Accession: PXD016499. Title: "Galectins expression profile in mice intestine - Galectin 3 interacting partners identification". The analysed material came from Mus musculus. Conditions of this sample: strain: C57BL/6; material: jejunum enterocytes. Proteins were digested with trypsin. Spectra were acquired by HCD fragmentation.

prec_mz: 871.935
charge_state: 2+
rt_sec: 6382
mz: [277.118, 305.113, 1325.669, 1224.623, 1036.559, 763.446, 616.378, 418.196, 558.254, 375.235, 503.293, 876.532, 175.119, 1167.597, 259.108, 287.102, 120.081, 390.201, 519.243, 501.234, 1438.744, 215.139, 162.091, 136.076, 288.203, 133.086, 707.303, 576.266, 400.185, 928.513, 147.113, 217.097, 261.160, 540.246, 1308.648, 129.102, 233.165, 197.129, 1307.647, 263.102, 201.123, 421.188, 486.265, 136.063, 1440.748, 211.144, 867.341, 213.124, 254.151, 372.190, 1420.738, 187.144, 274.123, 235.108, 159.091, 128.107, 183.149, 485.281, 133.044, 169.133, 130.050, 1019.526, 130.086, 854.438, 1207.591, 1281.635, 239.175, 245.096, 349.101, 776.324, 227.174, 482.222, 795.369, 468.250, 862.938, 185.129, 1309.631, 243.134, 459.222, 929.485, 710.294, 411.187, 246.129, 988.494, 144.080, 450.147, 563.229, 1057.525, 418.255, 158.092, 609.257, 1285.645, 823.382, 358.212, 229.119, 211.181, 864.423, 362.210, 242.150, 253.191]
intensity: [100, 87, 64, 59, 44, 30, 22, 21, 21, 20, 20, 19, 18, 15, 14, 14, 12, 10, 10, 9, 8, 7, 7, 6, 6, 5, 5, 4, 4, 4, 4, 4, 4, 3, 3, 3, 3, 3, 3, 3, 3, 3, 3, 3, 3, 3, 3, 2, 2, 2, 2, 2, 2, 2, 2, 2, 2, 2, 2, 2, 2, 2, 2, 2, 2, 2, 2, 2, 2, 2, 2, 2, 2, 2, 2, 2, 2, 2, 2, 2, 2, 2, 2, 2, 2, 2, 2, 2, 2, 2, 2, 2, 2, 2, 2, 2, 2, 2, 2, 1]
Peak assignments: 120.08 = imm(F) | 130.05 = a1 | 133.04 = imm(C(cam)) | 158.09 = y1-NH3 | 175.12 = y1 | 187.14 = int. LT-CO | 197.13 = int. LT-H2O | 201.12 = int. SL | 215.14 = int. LT | 233.17 = int. FL-CO | 242.15 = int. LQ | 246.13 = int. C(+57.02)L-CO | 261.16 = int. FL | 274.12 = int. C(+57.02)L | 277.12 = a2 | 287.10 = b2-H2O | 288.20 = y2 | 305.11 = b2 | 349.10 = int. GMC(+57.02) | 358.21 = y3-NH3 | 362.21 = int. FLT | 375.24 = y3 | 390.20 = a3 | 400.19 = b3-H2O | 418.20 = b3 | 421.19 = int. C(+57.02)LF | 450.15 = int. TGMC(+57.02) | 485.28 = y4-H2O | 486.27 = y4-NH3 | 501.23 = b4-H2O | 503.29 = y4 | 519.24 = b4 | 558.25 = b5-H2O | 576.27 = b5 | 616.38 = y5 | 707.30 = b6 | 763.45 = y6 | 867.34 = b7 | 876.53 = y7 | 1019.53 = y8-NH3 | 1036.56 = y8 | 1167.60 = y9 | 1207.59 = y10-NH3 | 1224.62 = y10 | 1307.65 = y11-H2O | 1308.65 = y11-NH3 | 1325.67 = y11 | 1420.74 = y12-H2O | 1438.74 = y12
Putative peptide: (+42.01)-DFLTGMC(+57.02)LFLQSLR (prob. 80%)
Measured neutral mass: 1741.855 Da